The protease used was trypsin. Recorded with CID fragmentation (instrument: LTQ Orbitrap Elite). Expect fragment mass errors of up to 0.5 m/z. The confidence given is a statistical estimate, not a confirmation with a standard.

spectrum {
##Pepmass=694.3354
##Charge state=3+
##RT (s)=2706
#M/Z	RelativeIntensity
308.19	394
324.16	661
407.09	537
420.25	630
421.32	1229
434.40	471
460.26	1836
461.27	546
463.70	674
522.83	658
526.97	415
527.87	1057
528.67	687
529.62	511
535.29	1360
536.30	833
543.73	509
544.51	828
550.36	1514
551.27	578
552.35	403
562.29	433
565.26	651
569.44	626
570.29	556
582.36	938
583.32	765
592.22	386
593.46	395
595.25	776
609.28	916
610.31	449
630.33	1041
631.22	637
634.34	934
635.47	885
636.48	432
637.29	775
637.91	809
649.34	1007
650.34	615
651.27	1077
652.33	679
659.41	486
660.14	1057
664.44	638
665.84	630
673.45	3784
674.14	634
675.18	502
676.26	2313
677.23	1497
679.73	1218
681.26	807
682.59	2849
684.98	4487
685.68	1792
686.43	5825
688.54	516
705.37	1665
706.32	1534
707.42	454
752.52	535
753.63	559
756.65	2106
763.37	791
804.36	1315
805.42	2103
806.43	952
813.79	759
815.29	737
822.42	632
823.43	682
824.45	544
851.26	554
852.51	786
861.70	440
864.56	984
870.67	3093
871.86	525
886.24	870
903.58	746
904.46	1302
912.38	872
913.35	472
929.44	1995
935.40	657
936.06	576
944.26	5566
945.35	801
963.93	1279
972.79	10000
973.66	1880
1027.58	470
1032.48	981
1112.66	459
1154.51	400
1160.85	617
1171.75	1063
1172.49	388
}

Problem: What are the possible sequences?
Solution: HGFIDRAEQYTNSQGTTR (near certain, 99%)

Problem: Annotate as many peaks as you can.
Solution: {"324.16": "b(3)-18", "527.87": "b(9)(2+)", "562.29": "y(5)", "609.28": "b(10)(2+)", "649.34": "y(6)", "660.14": "b(11)(2+)", "756.65": "y(13)(2+)", "763.37": "y(7)", "864.56": "y(8)", "870.67": "y(15)(2+)", "944.26": "y(16)(2+)", "972.79": "y(17)(2+)", "1027.58": "y(9)"}

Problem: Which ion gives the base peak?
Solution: The signal at m/z 972.79 is annotated y(17)(2+): the last 17 residues (GFIDRAEQYTNSQGTTR), charge 2+.